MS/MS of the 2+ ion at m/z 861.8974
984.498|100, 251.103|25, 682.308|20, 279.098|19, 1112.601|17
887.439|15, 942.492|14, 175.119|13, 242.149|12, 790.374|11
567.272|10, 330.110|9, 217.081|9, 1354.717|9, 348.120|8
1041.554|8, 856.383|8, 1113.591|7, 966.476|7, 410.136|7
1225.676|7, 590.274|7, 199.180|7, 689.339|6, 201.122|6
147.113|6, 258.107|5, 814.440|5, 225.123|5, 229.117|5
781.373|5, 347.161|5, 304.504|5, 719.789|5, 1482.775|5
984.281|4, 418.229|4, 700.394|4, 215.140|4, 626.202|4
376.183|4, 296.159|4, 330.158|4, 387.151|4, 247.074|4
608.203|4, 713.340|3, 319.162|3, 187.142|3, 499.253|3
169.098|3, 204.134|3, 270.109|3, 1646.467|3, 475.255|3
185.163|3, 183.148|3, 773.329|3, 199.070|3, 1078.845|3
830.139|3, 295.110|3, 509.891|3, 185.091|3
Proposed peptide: DYMDTLPPTVGDDVGK
Est. probability: 99%
Close rivals: -
Mods: none
Molecular formula: C74H115N17O28S
Monoisotopic mass: 1721.7818 Da
Backbone bonds with an ion: 10 of 15
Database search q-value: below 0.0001
From protein: Cleavage and polyadenylation specificity factor subunit 6 (CPSF6, Q16630)
Protein's organism: Homo sapiens
Marked peaks: 147.11 y1, 187.14 int. TL-28, 199.07 int. DT-18, 201.12 int. TV, 204.13 y2, 215.14 int. TL, 217.08 int. DT, 247.07 int. MD, 251.10 a2, 279.10 b2, 295.11 int. YM, 296.16 int. PPT, 330.11 int. MDT-18, 348.12 int. MDT, 387.15 int. VGDD, 410.14 b3, 418.23 y4, 567.27 int. PPTVGD, 590.27 y6, 608.20 b5-18, 626.20 b5, 689.34 y7, 887.44 y9, 966.48 y10-18, 984.50 y10

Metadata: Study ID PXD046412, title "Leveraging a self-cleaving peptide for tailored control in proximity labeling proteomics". Sample species: Homo sapiens. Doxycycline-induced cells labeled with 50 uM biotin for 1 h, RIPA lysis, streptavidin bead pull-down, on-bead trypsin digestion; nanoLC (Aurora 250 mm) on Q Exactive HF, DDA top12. Sample details: material: cells; extract: streptavidin pull-down of biotinylated proteins. Enzyme used for proteolysis: trypsin. The experiment used Q Exactive HF as its mass spectrometer. Fragment peaks have been charge-reduced to 1+ wherever their charge could be determined.